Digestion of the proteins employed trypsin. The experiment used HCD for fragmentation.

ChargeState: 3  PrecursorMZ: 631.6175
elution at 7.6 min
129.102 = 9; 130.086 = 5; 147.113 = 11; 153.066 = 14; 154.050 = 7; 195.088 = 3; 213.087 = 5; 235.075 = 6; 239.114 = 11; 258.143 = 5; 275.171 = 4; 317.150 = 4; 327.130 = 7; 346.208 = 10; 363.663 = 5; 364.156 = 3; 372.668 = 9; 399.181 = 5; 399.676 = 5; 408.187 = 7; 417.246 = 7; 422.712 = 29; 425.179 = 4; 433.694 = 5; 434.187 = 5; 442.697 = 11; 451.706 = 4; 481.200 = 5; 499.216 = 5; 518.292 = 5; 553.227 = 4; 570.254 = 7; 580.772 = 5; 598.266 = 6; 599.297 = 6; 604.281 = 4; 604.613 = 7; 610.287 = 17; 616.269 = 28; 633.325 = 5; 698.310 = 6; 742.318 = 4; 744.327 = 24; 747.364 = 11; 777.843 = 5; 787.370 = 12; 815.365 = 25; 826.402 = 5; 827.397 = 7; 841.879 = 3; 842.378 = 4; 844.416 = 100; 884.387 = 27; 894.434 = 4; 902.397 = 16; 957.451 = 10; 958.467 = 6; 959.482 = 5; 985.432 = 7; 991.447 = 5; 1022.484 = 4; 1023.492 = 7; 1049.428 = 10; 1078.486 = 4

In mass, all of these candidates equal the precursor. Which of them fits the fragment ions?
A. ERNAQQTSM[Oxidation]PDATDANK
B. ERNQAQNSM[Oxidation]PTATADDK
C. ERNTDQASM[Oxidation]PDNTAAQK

Candidate C.

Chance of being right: 99%
Interpreted peaks:
y1-H2O	129.10
y1-NH3	130.09
y1	147.11
int. PD	213.09
int. SM[Oxidation]	235.08
y2-NH3	258.14
y2	275.17
int. PDN	327.13
y3	346.21
b6-H2O++	363.66
b6-NH3++	364.16
b6++	372.67
b7-H2O++	399.18
b7-NH3++	399.68
b7++	408.19
y4	417.25
y8++	422.71
b8-H2O++	442.70
b8++	451.71
int. PDNTA	499.22
y5	518.29
int. PDNTAA	570.25
precursor-CH4SO+++	610.29
b5	616.27
b6	744.33
y7	747.36
a7	787.37
b7	815.37
y8-H2O	826.40
y8-NH3	827.40
y8	844.42
b8-H2O	884.39
b8	902.40
b9-CH4SO	985.43
y9	991.45
b9	1049.43
y10	1078.49